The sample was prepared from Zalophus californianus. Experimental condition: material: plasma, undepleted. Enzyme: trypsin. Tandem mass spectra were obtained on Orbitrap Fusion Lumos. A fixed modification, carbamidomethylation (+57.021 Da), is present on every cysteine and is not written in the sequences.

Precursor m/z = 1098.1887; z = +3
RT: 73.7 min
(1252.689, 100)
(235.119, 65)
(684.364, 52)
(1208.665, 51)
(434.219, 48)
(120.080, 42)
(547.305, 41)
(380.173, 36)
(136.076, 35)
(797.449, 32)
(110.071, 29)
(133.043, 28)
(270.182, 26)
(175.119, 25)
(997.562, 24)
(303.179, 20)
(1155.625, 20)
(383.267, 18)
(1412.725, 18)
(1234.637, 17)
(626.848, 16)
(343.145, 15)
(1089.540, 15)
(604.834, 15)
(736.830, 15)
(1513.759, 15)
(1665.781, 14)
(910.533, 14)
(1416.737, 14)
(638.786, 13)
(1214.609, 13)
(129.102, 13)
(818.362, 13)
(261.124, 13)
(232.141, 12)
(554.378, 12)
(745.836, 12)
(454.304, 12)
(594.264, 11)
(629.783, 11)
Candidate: EFGSPHGINLEAVDAAFTCPGTSLLHIMAGR, carrying an aluminium ion in place of three protons (+23.958 Da) at an undetermined site, highly likely
From protein: Hemopexin (HPX, A0A6J2C3G1)
Residues: 349-379
Protein's organism: Zalophus californianus
Precursor neutral mass: 3291.544 Da
Annotation:
ion	m/z
Imm-H	110.071
Imm-F	120.080
Imm-C(cam)	133.043
y1	175.119
y2	232.141
int(PH)	235.119
y3	303.179
y4	434.219
y5	547.305
b11-H2O(2+)	594.264
y12(2+)	626.848
b12-H2O(2+)	629.783
b12(2+)	638.786
y6	684.364
b14-H2O(2+)	736.830
b14(2+)	745.836
y7	797.449
y8	910.533
y9	997.562
y11	1155.625
y12	1252.689
y13	1412.725
y14	1513.759